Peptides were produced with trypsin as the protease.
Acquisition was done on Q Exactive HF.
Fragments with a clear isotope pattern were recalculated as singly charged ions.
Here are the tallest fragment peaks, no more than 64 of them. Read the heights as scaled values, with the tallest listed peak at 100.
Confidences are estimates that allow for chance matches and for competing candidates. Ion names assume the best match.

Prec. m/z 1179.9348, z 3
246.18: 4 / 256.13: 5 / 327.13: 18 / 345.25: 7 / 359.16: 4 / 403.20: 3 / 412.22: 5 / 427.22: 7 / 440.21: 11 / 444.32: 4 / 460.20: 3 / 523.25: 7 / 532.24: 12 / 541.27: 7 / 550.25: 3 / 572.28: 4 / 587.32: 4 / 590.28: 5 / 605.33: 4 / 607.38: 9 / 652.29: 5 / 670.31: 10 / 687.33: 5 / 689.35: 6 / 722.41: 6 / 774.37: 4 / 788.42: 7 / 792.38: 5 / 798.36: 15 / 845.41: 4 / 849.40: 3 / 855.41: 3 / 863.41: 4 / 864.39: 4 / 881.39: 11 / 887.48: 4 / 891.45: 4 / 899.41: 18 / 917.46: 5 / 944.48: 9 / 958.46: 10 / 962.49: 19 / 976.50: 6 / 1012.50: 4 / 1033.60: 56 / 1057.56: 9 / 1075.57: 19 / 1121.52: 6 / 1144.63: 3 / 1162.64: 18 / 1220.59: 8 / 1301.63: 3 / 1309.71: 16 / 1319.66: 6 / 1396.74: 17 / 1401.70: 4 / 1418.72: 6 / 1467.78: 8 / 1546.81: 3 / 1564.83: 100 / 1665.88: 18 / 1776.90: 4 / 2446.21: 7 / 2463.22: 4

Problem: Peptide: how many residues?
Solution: 32 amino acid residues.

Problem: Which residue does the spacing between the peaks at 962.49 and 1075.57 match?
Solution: With a residue mass of 113.08, leucine or isoleucine (L/I) matches the gap of 113.08.

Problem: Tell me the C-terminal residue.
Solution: Lysine, symbol K.

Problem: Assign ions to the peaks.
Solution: y2 (246.18) | y3 (345.25) | y4 (444.32) | y5 (607.38) | y6 (722.41) | y9 (1033.60) | y10 (1162.64) | y11 (1309.71) | y12 (1396.74) | y13 (1467.78) | y14 (1564.83) | y15 (1665.88) | y22 (2463.22) | b6 (605.33) | b9 (962.49) | b10 (1075.57) | b13 (1401.70) | y10-18 (1144.63) | y14-18 (1546.81) | y16-17 (1776.90) | y22-17 (2446.21) | b6-18 (587.32) | b9-18 (944.48) | b10-18 (1057.56) | int(PAS) (256.13) | int(PND) (327.13) | int(TEQ) (359.16) | int(PASF) (403.20) | int(PTLD) (427.22) | int(IPND) (440.21) | int(TEQT) (460.20) | int(PASFE) (532.24) | int(PNDIT) (541.27) | int(PTLDY) (590.28) | int(PNDITE) (670.31) | int(PTLDYV) (689.35)

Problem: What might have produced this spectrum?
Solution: LAVGYTLDEIPNDITEQTPASFEPTLDYVVVK
Probability correct: 99%
Alternative assignments: none in contention